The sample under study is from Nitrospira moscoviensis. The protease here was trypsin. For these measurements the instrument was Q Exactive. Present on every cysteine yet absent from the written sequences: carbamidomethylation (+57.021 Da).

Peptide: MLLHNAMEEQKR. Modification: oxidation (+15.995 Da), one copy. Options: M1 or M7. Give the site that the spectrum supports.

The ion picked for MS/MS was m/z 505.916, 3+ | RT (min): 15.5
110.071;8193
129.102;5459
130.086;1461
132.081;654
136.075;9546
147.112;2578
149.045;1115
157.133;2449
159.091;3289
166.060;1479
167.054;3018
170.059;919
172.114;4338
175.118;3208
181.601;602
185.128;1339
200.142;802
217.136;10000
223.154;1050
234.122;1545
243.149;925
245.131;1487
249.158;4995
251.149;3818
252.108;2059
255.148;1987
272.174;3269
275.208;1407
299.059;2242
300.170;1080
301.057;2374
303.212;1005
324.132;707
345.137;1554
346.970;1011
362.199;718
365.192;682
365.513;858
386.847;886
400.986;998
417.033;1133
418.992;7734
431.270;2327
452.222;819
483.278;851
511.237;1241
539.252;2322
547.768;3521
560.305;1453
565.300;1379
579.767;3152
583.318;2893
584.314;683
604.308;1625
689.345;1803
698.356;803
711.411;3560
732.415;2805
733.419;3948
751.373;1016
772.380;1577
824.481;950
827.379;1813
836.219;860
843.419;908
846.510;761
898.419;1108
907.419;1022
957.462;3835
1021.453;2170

b2 at 245.131, y9++ at 579.767 and y8 at 1021.453: consistent with M7, not with M1. The answer is M7, corresponding to MLLHNAM[Oxidation]EEQKR.

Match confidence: high
What each peak is:
- imm(H), 110.07
- y1, 175.12
- a2, 217.14
- b2, 245.13
- y2, 303.21
- int(LHN), 365.19
- y9+++, 386.85
- y3, 431.27
- y8++, 511.24
- y9-CH4SO++, 547.77
- y4, 560.31
- y9++, 579.77
- y5, 689.35
- b7, 827.38
- y7, 907.42
- y8-CH4SO, 957.46
- y8, 1021.45